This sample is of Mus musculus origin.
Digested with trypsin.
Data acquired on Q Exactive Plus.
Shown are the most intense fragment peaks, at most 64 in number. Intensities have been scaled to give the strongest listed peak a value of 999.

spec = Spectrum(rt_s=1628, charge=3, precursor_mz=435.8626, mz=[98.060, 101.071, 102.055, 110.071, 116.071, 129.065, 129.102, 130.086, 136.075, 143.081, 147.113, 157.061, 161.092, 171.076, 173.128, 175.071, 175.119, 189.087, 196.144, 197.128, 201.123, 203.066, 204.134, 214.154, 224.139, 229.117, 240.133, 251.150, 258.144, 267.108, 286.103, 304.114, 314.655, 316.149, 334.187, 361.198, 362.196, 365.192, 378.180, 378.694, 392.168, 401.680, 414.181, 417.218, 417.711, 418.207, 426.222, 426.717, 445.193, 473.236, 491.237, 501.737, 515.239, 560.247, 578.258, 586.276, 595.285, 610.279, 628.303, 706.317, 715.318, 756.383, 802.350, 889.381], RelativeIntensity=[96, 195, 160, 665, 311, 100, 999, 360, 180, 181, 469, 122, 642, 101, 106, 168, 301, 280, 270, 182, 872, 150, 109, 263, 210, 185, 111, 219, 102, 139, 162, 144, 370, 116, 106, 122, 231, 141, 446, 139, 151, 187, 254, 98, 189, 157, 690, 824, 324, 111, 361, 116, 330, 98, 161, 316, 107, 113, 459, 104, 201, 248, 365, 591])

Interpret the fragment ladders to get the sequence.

A neutral mass of 1304.566 Da follows from the precursor at m/z 435.8626 with charge 3+.

y series (read from the C-terminus; start 19.018, water plus a proton):
y1 147.113: +128.095 = K
y2 204.134: +57.021 = G
y? 378.180: +174.046 = a gap consistent with S + S
y? 515.239: +137.059 = H
y? 586.276: +71.037 = A
y? 715.318: +129.042 = E
y? 802.350: +87.032 = S
y? 889.381: +87.031 = S
Remaining mass between the last y ion and MH+: 416.19 = residues left unassigned

b ions in order from the N-terminus, measured from a proton (1.007):
b2 189.087: +188.080 = a gap consistent with G + M, or S + T
b3 304.114: +115.027 = D

Between the cleavages of b 304.114 and y 889.381, by the precursor mass: 113.09 = L/I

Partial sequence: (188.080 Da)DLSSEAH(174.046 Da)GK. I and L are not distinguished.

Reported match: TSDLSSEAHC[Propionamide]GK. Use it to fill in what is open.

TS accounts for the 188.080 gap (calc. 188.080).
C[Propionamide] accounts for the 174.046 gap (calc. 174.046).
Peptide mass: 1304.567 Da (calculated).

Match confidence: 0.90
Assignments:
m/z 147.113: y1
m/z 204.134: y2
m/z 378.180: y3
m/z 515.239: y4
m/z 586.276: y5
m/z 715.318: y6
m/z 802.350: y7
m/z 401.680: y7++
m/z 889.381: y8
m/z 445.193: y8++
m/z 501.737: y9++
m/z 189.087: b2
m/z 304.114: b3
m/z 129.102: y1-H2O
m/z 130.086: y1-NH3
m/z 171.076: b2-H2O
m/z 286.103: b3-H2O
m/z 161.092: a2
m/z 316.149: internal SDL
m/z 102.055: immonium E
m/z 110.071: immonium H